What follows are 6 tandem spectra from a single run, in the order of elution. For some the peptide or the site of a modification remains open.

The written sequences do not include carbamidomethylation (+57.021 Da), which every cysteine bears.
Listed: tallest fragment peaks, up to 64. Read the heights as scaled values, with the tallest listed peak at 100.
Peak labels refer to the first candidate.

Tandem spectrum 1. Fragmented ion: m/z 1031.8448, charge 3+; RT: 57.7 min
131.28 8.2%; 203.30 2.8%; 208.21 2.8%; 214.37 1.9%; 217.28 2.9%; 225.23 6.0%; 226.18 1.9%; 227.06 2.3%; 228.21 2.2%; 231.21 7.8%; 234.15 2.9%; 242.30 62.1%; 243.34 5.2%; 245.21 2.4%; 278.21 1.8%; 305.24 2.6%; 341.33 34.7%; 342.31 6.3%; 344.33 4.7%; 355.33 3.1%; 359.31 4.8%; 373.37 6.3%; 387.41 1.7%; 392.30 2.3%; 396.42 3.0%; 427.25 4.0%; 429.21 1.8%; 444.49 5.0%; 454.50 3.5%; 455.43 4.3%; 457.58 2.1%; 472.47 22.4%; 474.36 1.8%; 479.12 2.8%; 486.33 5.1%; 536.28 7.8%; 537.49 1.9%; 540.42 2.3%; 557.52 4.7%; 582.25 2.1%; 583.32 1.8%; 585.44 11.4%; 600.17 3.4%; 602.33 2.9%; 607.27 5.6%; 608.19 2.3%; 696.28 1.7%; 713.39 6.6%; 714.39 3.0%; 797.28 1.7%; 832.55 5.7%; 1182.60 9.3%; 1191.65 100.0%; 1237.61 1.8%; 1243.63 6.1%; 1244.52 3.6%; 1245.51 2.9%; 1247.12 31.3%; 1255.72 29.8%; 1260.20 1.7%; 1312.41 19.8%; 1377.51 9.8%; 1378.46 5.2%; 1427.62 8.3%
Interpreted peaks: [(234.15, "y2 +SK"), (305.24, "y3 +A"), (392.30, "y4 +S"), (536.28, "y6 +GS"), (607.27, "y7 +A"), (832.55, "y9 +PQ"), (1243.63, "y13"), (1377.51, "y26²⁺"), (242.30, "b2 +LQ"), (341.33, "b3 +V"), (472.47, "b4 +M"), (585.44, "b5 +I"), (713.39, "b6 +Q"), (217.28, "y2-NH3"), (225.23, "b2-NH3"), (455.43, "b4-NH3"), (608.19, "y7 13C"), (714.39, "b6 13C"), (1244.52, "y13 13C")]
Likeliest peptide: LQVMIQPSEDIVRPEN(+0.98)GPEQPQAGSSASK
Est. probability: 70%
Runners-up: LQVMIQ(+0.98)PSEDIVRPENGPEQPQAGSSASK (confidence 5%); something else (confidence 25%)

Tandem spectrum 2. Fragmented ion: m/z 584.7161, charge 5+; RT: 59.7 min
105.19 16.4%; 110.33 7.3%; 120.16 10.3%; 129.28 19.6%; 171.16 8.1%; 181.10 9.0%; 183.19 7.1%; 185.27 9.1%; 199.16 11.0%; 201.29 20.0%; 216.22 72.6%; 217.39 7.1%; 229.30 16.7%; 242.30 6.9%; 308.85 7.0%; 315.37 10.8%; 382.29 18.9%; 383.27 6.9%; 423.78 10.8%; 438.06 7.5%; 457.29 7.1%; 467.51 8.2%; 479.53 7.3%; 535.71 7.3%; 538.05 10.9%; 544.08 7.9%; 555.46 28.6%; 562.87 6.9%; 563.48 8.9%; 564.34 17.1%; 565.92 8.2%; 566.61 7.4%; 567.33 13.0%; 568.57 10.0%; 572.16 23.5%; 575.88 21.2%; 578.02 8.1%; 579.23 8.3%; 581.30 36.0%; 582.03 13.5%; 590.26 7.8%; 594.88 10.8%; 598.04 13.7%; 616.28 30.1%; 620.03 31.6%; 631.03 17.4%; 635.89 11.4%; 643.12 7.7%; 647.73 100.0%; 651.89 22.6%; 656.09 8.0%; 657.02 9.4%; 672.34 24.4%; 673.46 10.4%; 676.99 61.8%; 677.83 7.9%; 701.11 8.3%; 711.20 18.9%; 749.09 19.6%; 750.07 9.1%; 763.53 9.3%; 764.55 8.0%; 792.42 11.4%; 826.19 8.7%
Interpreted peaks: [(423.78, "y7²⁺"), (216.22, "b2 +SQ"), (199.16, "b2-NH3"), (581.30, "p-H2O⁵⁺")]
Likeliest peptide: SQVETEDLILKPGVVHVIDIDRGEEK as its M+1 isotope
Est. probability: 90%
Runners-up: -
Matched intensity: 13%

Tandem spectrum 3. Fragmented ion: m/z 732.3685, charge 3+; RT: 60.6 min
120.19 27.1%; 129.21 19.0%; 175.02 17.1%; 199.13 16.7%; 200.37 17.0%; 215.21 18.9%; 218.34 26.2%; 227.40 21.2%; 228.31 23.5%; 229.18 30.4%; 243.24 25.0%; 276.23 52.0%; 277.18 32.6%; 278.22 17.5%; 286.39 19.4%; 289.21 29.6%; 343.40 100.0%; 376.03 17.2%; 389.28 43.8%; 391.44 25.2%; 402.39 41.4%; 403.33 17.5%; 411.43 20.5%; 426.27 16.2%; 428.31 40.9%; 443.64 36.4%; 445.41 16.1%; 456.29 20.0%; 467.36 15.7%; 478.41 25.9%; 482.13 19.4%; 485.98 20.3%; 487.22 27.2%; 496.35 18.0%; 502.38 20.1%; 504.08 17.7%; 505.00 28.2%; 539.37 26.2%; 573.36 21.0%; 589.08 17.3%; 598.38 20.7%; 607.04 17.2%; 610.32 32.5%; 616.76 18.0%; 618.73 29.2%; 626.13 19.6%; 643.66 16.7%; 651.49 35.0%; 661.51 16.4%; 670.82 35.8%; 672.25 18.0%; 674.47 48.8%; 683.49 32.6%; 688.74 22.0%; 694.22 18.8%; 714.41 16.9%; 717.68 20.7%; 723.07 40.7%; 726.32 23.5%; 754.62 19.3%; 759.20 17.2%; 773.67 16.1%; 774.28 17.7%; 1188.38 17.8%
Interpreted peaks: [(218.34, "y2 +AK"), (289.21, "y3 +A"), (402.39, "y4 +L"), (539.37, "y5 +H"), (626.13, "y12²⁺"), (618.73, "y17³⁺"), (228.31, "b3 +GGI"), (343.40, "b4 +D"), (456.29, "b5 +I"), (1188.38, "b11"), (129.21, "y1-H2O"), (670.82, "b13-H2O²⁺")]
Likeliest peptide: GGIDINTCNQN(+0.98)GLNALHLAAK
Est. probability: 50%
Runners-up: GGIDINTCNQNGLN(+0.98)ALHLAAK (confidence 15%); GGIDIN(+0.98)TCNQNGLNALHLAAK (confidence 10%); GGIDINTCN(+0.98)QNGLNALHLAAK (confidence 10%)

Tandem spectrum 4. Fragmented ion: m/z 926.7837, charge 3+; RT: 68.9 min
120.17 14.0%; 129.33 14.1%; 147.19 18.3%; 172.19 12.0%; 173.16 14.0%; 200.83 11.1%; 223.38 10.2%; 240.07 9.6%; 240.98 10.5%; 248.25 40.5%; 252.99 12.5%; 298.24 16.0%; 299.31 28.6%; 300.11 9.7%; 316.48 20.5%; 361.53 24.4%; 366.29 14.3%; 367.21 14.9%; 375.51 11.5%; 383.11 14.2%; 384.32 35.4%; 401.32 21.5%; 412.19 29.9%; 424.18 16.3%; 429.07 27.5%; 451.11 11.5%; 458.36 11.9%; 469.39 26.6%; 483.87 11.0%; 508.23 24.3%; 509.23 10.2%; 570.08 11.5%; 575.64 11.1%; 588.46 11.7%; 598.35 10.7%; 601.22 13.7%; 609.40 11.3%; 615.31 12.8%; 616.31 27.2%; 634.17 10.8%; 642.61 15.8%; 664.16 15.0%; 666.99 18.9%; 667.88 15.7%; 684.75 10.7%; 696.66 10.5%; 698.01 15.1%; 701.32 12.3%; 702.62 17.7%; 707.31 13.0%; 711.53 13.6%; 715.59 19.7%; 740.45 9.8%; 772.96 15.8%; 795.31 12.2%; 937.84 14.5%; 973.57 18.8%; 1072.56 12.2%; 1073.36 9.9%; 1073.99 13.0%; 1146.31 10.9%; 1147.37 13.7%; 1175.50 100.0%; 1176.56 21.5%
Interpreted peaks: [(147.19, "y1 +K"), (248.25, "y2 +T"), (508.23, "y4 +FI"), (772.96, "y14²⁺"), (973.57, "y19²⁺"), (1073.99, "y21²⁺ +SI"), (1147.37, "y22²⁺ +F"), (1175.50, "y23²⁺ +G"), (172.19, "b2 +GN"), (298.24, "b4-H2O"), (412.19, "b5-NH3"), (615.31, "b7-H2O"), (616.31, "b7-NH3"), (120.17, "immonium F"), (509.23, "y4 13C")]
Likeliest peptide: GNSGLGFSIAGGTDN(+0.98)PHIGDDSSIFITK
Est. probability: 90%
Runners-up: -
Matched intensity: 33%

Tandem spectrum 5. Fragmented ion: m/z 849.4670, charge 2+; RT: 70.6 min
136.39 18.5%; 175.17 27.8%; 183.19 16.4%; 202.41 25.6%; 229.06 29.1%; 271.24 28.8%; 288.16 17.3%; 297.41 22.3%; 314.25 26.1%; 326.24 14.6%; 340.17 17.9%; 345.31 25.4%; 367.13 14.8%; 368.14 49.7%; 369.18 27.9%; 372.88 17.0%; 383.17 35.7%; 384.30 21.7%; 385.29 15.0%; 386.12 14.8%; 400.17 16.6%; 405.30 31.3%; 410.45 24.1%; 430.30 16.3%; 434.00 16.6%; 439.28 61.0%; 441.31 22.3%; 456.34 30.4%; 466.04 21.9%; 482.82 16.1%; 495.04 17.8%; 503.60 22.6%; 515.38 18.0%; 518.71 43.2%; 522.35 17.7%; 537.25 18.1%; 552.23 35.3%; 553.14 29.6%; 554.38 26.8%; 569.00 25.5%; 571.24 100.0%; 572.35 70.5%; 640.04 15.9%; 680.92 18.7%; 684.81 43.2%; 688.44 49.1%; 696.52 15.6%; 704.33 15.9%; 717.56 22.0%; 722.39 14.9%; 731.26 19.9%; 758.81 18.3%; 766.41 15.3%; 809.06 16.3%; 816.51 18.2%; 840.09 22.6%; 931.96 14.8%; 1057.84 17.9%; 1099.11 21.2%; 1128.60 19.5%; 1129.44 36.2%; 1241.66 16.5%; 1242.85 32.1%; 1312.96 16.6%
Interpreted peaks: [(175.17, "y1 +R"), (405.30, "y3 +TE"), (688.44, "y6 +AVL"), (816.51, "y7 +Q"), (1128.60, "y10 +AQL"), (1241.66, "y11 +L"), (1312.96, "y12 +A"), (314.25, "b3 +QGQ"), (385.29, "b4 +A"), (456.34, "b5 +A"), (368.14, "b4-NH3"), (439.28, "b5-NH3"), (840.09, "p-H2O²⁺")]
Likeliest peptide: QGQAALAQLQAVLTER as its M+1 isotope
Est. probability: 85%
Runners-up: something else (confidence 15%)
Matched intensity: 24%

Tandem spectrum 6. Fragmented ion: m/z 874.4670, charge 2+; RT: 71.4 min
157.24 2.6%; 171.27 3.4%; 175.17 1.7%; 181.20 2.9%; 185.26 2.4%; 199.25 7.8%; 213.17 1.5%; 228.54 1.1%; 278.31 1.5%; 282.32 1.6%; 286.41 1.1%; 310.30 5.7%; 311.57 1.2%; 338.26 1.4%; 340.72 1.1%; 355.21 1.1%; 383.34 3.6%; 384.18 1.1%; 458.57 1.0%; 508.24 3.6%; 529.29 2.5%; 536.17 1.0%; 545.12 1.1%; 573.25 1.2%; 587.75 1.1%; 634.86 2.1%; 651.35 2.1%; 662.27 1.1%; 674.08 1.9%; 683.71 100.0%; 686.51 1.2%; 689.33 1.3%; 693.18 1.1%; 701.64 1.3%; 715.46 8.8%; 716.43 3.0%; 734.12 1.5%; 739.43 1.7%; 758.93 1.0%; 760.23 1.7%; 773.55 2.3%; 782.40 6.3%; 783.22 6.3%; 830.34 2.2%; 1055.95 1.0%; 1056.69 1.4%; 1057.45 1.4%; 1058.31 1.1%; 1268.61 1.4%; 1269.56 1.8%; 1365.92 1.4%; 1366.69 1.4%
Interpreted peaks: [(715.46, "y7"), (634.86, "y12²⁺"), (683.71, "y13²⁺ +P"), (782.40, "y15²⁺ +PT"), (185.26, "b2 +AL"), (773.55, "y15-H2O²⁺"), (716.43, "y7 13C")]
Likeliest peptide: ALPTPPDPEN(+0.98)GLSGILR
Est. probability: 95%
Runners-up: -
Matched intensity: 59%

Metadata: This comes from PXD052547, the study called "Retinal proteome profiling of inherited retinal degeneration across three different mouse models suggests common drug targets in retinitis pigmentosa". organism=Mus musculus. Experimental condition: material: retina; genotype: RhoP23H/WT heterozygous; health: retinitis pigmentosa model (autosomal dominant). The digesting enzyme was trypsin. MS2 spectra: HCD, acquired on Orbitrap Fusion Lumos. Low-resolution MS/MS; allow 0.5 m/z on fragment masses.